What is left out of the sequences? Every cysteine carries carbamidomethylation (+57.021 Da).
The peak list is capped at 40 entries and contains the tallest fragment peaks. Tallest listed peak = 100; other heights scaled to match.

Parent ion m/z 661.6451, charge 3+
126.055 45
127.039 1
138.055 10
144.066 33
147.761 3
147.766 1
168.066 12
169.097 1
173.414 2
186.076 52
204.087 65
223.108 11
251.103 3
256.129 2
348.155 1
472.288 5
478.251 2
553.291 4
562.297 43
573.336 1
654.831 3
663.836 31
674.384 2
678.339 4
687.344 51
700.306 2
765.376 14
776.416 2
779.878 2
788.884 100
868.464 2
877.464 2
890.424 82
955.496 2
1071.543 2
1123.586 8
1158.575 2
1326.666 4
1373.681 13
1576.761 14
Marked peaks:
472.29	y4
573.34	y5 +T
674.38	y6 +T
868.46	y8 +GH
955.50	y9 +S
478.25	y9^2
1123.59	y11 +PA
562.30	y11^2
251.10	b2 +SY
348.16	b3 +P
700.31	b7
553.29	y11-18^2
223.11	a2
138.06	oxonium HexNAc fragment
144.07	oxonium HexNAc fragment
168.07	oxonium HexNAc-2H2O
186.08	oxonium HexNAc-H2O
204.09	oxonium HexNAc
687.34	Y0^2
788.88	Y1^2
1373.68	Y0
1576.76	Y1
169.10	internal PA
256.13	internal PAS
Ranked matches: {"SYPASGHTTPLSR plus O-linked sugar of composition HexNAc3 (+609.238 Da), site not determined": 0.90}

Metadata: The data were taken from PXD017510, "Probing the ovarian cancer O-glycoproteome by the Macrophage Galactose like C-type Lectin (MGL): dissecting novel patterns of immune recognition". The sample material stems from Homo sapiens. Recorded for this sample: strain: OVCAR-3; material: secretome (conditioned culture medium); genotype: COSMC knockout (SimpleCell); medium: RPMI 1640 with 10% fetal calf serum; health: ovarian cancer; extract: VVA lectin weak affinity chromatography Tn-glycopeptide enrichment. The digestion used trypsin. The fragmentation method was HCD, and the measurements were made on Orbitrap Fusion.